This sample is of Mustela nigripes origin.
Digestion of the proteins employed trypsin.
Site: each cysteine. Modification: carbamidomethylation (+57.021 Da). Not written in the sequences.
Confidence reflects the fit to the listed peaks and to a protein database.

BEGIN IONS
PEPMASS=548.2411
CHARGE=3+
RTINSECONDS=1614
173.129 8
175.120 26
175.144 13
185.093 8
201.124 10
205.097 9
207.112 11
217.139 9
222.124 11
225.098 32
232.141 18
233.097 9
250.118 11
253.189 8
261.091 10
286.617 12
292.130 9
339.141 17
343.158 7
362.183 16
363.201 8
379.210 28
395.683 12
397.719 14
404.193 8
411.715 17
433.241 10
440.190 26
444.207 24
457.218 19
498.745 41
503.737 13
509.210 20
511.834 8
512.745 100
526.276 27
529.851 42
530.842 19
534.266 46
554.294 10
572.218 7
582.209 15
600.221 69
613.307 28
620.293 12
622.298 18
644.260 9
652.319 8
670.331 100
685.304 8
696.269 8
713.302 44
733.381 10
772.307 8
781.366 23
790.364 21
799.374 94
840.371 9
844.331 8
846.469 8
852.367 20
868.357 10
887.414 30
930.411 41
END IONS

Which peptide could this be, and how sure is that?
SHNTCIMEGSFFGR (firm)

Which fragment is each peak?
y1 (175.12), internal FG (205.10), b2 (225.10), y2 (232.14), internal ME-CO (233.10), internal ME (261.09), internal GSF (292.13), b3 (339.14), y3-NH3 (362.18), y3 (379.21), b4 (440.19), y4 (526.28), b5-H2O (582.21), b5 (600.22), y5 (613.31), y6-H2O (652.32), y6 (670.33), a6 (685.30), b6-NH3 (696.27), b6 (713.30), y7-H2O (781.37), y7 (799.37), y8 (930.41)

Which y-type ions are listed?
y1, y2, y3, y4, y5, y6, y7 and y8.

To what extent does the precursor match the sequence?
Using the theoretical m/z of 548.2415, one obtains an error of -0.8 ppm.

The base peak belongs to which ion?
Identity of m/z 670.331: y6 - the last 6 residues (GSFFGR), charge 1+.